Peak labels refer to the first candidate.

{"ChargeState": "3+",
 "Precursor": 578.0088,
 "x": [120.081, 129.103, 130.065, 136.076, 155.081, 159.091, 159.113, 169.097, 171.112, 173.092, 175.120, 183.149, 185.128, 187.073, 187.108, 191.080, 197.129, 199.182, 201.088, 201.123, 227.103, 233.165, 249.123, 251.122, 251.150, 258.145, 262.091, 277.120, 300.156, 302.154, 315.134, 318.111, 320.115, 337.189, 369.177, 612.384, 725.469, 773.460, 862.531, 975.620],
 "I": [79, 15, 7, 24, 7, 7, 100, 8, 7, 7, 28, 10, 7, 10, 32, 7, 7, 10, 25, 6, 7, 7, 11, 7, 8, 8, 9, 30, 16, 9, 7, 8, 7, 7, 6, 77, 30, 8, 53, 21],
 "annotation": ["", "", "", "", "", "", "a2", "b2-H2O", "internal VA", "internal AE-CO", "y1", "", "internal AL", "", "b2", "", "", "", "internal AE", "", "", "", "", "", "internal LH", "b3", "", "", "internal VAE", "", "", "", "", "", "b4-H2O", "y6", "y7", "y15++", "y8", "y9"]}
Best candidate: SVAEVSALLHIPLGVAR (0.90)
PTMs: none
Molecular formula: C78H134N22O22
Precursor mass error: +0.2 ppm
Bonds covered: 7 of 16
Protein match: DUF742 domain-containing protein (SRIMR7_11485, A0ABY3YXI5)
Location: 78-94
Species: Streptomyces rimosus
Neutral mass: 1731.005 Da
Residues the ladder does not order: S1-V2, E4-L8, P12-A16

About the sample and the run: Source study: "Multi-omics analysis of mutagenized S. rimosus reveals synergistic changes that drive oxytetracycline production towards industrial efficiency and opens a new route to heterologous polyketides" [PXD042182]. The sample derives from Streptomyces rimosus subsp. rimosus. Sample conditions: material: cells. The proteins underwent trypsin digestion. Acquired on Q Exactive HF. Fragment m/z values are singly charged equivalents where a charge could be assigned, and as recorded otherwise.